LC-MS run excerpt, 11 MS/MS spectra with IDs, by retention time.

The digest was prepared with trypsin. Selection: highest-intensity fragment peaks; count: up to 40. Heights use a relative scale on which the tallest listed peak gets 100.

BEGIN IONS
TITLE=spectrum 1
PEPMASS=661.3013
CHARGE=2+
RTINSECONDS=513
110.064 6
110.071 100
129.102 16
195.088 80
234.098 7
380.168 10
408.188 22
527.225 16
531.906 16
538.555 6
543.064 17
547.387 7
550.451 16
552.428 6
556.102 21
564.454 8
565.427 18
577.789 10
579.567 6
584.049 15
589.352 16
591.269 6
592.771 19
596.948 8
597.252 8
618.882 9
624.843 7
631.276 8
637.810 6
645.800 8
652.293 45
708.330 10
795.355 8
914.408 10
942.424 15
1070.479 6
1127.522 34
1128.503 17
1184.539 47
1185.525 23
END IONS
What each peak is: 110.071 H immonium, 195.088 b2, 1184.539 y12, 652.293 parent-H2O 2+, 1127.522 y11, 408.188 y3, 592.771 y12 2+, 129.102 y1-H2O, 942.424 y8, 380.168 b5, 708.330 y6, 914.408 b10, 795.355 y7, 234.098 b3-H2O, 1070.479 y10
Best match: HGGGAFSGKDC(+57.02)TK, 99%
Explained intensity: 60%; Residues the ladder does not order: G4-A5, G8-D10, C11-K13

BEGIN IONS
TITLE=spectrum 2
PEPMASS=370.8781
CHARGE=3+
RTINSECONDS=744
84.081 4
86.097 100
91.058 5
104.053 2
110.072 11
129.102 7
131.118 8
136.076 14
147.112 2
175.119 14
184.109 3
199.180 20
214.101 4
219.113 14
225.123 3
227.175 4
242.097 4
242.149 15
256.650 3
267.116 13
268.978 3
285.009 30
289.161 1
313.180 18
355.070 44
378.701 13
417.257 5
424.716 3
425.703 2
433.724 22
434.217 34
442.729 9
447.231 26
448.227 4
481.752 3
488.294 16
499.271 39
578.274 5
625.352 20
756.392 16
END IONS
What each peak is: 86.097 L/I immonium, 499.271 y8 2+, 434.217 y7-NH3 2+, 625.352 y5, 199.180 a2, 313.180 y5 2+, 756.392 y6, 488.294 y4, 242.149 int LQ, 175.119 y1, 378.701 y6 2+, 110.072 H immonium, 442.729 y7 2+, 417.257 y3, 227.175 b2, 84.081 K-NH3 immonium, 104.053 M immonium
Best match: ILQMHANKR, 99%
Explained intensity: 60%; Residues the ladder does not order: N7-K8

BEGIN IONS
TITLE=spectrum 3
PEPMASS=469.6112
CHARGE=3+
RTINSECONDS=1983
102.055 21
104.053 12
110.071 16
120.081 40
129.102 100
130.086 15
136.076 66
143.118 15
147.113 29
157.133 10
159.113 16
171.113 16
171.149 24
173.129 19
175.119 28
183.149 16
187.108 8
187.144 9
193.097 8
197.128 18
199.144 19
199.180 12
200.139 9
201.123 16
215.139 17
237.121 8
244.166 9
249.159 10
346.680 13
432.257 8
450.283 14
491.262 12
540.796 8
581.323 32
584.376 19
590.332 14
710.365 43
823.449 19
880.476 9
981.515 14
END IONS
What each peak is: 129.102 y1-H2O, 710.365 y5, 120.081 F immonium, 581.323 y4, 147.113 y1, 102.055 E immonium, 584.376 b6, 823.449 y6, 130.086 y1-NH3, 450.283 y3, 981.515 y8, 590.332 y10 2+, 346.680 y5-H2O 2+, 491.262 y8 2+, 104.053 M immonium, 880.476 y7, 540.796 y9 2+
Best match: KVVVTGIEMFRK, 99%
Explained intensity: 52%; Residues the ladder does not order: K1-V2, F10-R11

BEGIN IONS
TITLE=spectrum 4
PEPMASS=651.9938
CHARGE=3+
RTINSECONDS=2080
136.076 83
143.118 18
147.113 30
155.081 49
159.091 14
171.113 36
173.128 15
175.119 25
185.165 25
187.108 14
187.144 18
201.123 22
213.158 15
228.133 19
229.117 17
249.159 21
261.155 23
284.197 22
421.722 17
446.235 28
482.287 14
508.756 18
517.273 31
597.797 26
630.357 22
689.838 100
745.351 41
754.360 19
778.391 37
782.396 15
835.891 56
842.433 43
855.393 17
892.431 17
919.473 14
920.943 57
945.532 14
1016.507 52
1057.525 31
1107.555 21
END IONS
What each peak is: 689.838 y14 2+, 136.076 Y immonium, 920.943 y18 2+, 835.891 y16 2+, 842.433 y8, 745.351 y15-H2O 2+, 171.113 b2, 1057.525 y11, 517.273 y5, 147.113 y1, 446.235 y4, 597.797 y12 2+, 261.155 y2, 630.357 y6, 284.197 b3, 201.123 int DI-CO, 754.360 y15 2+, 143.118 a2, 892.431 y17 2+, 421.722 y8 2+, 229.117 int DI
Best match: LGLYEPSHGSAPDIAGQNK, 99%
Explained intensity: 64%; Residues the ladder does not order: P6-S7, G9-A11, P12-D13, G16-Q17

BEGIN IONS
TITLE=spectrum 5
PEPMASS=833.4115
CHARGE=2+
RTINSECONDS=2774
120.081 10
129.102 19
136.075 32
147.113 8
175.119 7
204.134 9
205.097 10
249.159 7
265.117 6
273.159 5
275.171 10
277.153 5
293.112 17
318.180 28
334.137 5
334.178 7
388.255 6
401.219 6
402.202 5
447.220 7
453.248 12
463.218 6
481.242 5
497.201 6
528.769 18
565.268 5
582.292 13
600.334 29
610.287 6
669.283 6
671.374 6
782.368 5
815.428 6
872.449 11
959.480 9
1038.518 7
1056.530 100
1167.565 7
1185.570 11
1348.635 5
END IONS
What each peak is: 1056.530 y12, 136.075 Y immonium, 600.334 y6, 318.180 b3, 129.102 y1-H2O, 528.769 y12 2+, 293.112 int YE, 582.292 a5, 453.248 a4, 1185.570 y13, 872.449 y10, 205.097 b2, 275.171 y3, 120.081 F immonium, 204.134 y2, 959.480 y11, 147.113 y1, 1167.565 y13-H2O, 334.178 int GLY, 249.159 int LY-CO, 1038.518 y12-H2O, 610.287 b5, 463.218 int GLYE, 815.428 y9, 671.374 y7, 388.255 y4, 265.117 int YE-CO, 277.153 int LY, 481.242 b4, 1348.635 y14
Best match: FGLYEPSGGSAPDIAGK, 99%
Explained intensity: 88%; Residues the ladder does not order: F1-G2, G9-S10, P12-D13

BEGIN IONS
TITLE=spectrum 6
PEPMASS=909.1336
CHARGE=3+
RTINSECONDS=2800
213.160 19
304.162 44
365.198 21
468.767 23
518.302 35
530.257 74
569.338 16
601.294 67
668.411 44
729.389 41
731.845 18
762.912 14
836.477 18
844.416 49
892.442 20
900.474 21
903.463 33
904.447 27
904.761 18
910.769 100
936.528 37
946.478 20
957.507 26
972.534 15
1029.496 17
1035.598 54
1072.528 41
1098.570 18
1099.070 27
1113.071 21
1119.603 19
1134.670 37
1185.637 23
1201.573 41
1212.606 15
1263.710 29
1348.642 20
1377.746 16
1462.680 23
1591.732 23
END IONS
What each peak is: 530.257 y4, 601.294 y5, 1035.598 b10, 844.416 y7, 668.411 b6, 304.162 y2, 1201.573 y10, 729.389 y6, 1072.528 y9, 936.528 b9, 1134.670 b11, 518.302 b10 2+, 903.463 parent-NH3 3+, 1263.710 b12, 1099.070 b20 2+ isotope, 957.507 y8, 1462.680 y12, 1591.732 y13, 468.767 b9 2+, 365.198 y6 2+, 1348.642 y11, 213.160 b2, 731.845 y12 2+, 1098.570 b20 2+, 1029.496 y18 2+, 1377.746 b13, 569.338 b5, 1212.606 y21-H2O 2+, 762.912 b14 2+
Best match: VLAERVPGNVVENFEDIDKAPEER, 99%
Explained intensity: 75%; Residues the ladder does not order: V1-L2, A3-R5, P7-N9, P21-E22, E23-R24

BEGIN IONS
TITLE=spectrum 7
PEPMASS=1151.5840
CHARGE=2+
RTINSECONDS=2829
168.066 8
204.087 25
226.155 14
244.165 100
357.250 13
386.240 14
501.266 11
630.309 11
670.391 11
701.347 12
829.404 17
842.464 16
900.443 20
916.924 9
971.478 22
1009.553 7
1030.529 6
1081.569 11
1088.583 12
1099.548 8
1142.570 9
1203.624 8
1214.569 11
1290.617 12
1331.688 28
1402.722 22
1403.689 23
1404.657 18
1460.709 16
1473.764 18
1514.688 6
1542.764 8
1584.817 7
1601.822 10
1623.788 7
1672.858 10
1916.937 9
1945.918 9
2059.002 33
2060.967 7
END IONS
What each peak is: 244.165 y2, 2059.002 b21, 1331.688 y13, 1402.722 y14, 971.478 b10, 900.443 b9, 1473.764 y15, 829.404 b8, 842.464 y8, 1460.709 b15, 386.240 b4, 226.155 y2-H2O, 357.250 y3, 701.347 b7, 501.266 b5, 630.309 b6, 1214.569 b13, 1601.822 y16, 1672.858 y17, 1916.937 y19, 916.924 b19 2+, 1142.570 parent-H2O 2+, 1945.918 b20, 1099.548 b12, 1203.624 y11
Best match: GTKVDEAQAAGADFVGGEELIPK, 99%
Explained intensity: 73%; Residues the ladder does not order: G1-V4, G11-A12, F14-V15, G16-E19, P22-K23

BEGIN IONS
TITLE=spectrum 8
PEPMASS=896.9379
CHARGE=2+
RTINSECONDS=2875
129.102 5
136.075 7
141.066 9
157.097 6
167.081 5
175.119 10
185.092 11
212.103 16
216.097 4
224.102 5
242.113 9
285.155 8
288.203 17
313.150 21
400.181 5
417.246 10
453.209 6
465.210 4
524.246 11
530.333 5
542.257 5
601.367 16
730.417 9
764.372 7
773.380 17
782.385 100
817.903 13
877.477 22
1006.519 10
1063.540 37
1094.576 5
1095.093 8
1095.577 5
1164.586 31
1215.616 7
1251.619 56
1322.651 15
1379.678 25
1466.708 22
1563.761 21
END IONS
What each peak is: 782.385 y15 2+, 1251.619 y11, 1063.540 y9, 1164.586 y10, 1379.678 y13, 1466.708 y14, 877.477 y7, 313.150 int APSG, 1563.761 y15, 288.203 y2, 773.380 y15-H2O 2+, 601.367 y5, 212.103 b3-H2O, 1322.651 y12, 817.903 y16 2+, 524.246 b7-H2O, 185.092 int PS, 175.119 y1, 417.246 y3, 1006.519 y8, 141.066 b2-H2O, 242.113 int PSG, 453.209 b6-H2O, 157.097 int PS-CO, 530.333 y4, 542.257 b7, 167.081 int PS-H2O, 400.181 int PSGAS, 224.102 int PSG-H2O, 216.097 int SGA
Best match: GTAPSGASTGEFEALELR, 99%
Explained intensity: 89%; Residues the ladder does not order: G1-T2, F12-E13

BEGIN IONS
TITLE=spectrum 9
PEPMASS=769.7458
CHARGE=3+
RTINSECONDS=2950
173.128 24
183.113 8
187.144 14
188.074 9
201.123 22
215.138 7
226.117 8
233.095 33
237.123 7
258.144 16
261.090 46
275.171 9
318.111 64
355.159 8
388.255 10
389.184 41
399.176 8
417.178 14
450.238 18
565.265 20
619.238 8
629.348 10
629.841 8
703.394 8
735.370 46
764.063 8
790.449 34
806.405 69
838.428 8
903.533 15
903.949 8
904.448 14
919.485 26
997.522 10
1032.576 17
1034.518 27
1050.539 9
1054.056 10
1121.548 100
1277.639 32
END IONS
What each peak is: 790.449 y7, 173.128 a2, 201.123 b2, 1032.576 y9, 258.144 y2-NH3, 903.533 y8, 904.448 b16 2+ isotope, 997.522 y17 2+, 388.255 y3, 629.348 y11 2+, 1054.056 y18 2+, 275.171 y2, 1050.539 b9, 355.159 int PQE, 903.949 b16 2+, 838.428 b15 2+, 183.113 b2-H2O, 764.063 parent-NH3 3+
Best match: VTIDDKKYSPQEISAMILQK, 99%
Explained intensity: 28%; Residues the ladder does not order: V1-T2, D4-S9, P10-Q11, S14-A15, Q19-K20

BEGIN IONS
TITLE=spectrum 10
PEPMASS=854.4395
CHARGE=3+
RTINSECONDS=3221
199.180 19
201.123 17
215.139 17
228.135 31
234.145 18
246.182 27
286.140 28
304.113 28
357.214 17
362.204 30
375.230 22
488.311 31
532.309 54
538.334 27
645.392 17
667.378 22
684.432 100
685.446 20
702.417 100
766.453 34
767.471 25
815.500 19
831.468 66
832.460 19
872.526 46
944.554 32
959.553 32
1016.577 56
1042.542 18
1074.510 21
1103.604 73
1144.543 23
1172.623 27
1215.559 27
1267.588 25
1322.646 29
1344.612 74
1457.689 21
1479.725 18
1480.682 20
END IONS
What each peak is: 684.432 y6, 831.468 y7, 766.453 b8, 944.554 y8, 488.311 y4, 246.182 y2, 1172.623 y10, 538.334 b6, 767.471 y7-CH4SO, 1144.543 y20-NH3 2+, 375.230 y3, 667.378 b7, 1042.542 b10, 357.214 y3-H2O
Best match: AGKPAIEVFEEAM(+15.99)NNIM(+15.99)PVLEVK, 99%
Explained intensity: 35%; Residues the ladder does not order: A1-I6, F9-E10, E11-M13, P18-V19, V22-K23

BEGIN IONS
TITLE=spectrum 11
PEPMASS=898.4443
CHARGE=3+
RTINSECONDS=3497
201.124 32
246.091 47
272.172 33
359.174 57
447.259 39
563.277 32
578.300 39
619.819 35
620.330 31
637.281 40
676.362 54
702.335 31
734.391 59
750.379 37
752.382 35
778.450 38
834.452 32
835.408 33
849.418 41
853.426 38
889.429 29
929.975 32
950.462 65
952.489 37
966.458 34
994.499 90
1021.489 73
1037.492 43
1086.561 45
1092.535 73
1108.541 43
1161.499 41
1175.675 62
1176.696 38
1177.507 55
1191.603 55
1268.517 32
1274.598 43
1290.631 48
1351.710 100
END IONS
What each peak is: 1021.489 y10, 1092.535 y11, 950.462 y9, 734.391 y7, 359.174 b3, 1177.507 b12, 1191.603 y12, 246.091 b2, 1108.541 y23-H2O 2+, 849.418 y8, 447.259 y4, 578.300 y5
Best match: NMITGAAQM(+15.99)DGAILVVAATDGVMAQTK, 90%
Explained intensity: 35%; Residues the ladder does not order: N1-M2, T4-A12, I13-V15, G21-V22, A24-K27